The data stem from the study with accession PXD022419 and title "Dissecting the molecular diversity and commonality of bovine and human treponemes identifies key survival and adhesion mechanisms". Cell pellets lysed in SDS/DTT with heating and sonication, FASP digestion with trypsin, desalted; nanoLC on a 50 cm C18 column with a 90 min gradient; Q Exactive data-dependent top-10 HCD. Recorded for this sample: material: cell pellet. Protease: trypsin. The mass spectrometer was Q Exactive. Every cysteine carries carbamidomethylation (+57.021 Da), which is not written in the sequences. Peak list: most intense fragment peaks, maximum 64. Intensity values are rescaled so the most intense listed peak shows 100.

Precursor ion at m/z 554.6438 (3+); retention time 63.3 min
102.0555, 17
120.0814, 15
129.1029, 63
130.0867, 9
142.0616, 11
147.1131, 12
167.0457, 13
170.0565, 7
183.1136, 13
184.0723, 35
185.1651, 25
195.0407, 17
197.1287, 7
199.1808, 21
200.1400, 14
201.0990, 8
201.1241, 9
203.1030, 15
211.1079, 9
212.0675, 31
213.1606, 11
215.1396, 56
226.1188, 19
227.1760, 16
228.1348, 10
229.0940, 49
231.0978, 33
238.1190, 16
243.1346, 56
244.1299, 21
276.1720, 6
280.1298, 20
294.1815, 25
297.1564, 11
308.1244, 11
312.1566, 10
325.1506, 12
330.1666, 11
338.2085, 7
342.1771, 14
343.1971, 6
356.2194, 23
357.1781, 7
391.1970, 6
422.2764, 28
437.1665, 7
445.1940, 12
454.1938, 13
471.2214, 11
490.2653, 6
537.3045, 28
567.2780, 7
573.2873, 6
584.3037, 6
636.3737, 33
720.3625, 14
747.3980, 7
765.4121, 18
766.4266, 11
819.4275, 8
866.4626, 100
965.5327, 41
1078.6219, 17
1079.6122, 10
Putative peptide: NNIEILVTEVDKFK (0.99)
Calculated mass: 1660.9036 Da
Precursor mass error: +3.6 ppm
Matched intensity: 80%
Measured neutral mass: 1660.910 Da
Residues whose order the peaks leave open: none
Labelled peaks:
102.0555	imm. E
120.0814	imm. F
129.1029	y1-H2O
130.0867	y1-NH3
147.1131	y1
183.1136	internal VT-H2O
185.1651	internal LV-CO
199.1808	internal IL-CO
200.1400	internal NI-CO
201.0990	a2
201.1241	internal VT
203.1030	internal TE-CO
212.0675	b2-NH3
213.1606	internal LV
215.1396	internal IE-CO
227.1760	internal IL
228.1348	internal NI
229.0940	b2
231.0978	internal TE
243.1346	internal IE
244.1299	internal DK
276.1720	y2-H2O
294.1815	y2
312.1566	internal VTE-H2O
325.1506	b3-NH3
330.1666	internal VTE
338.2085	internal IEI-H2O
342.1771	b3
343.1971	internal VDK
356.2194	internal IEI
357.1781	internal NIE
391.1970	internal DKF
422.2764	y3
445.1940	internal TEVD
454.1938	b4-NH3
471.2214	b4
490.2653	internal VDKF
537.3045	y4
567.2780	b5-NH3
584.3037	b5
636.3737	y5
747.3980	y6-H2O
765.4121	y6
866.4626	y7
965.5327	y8
1078.6219	y9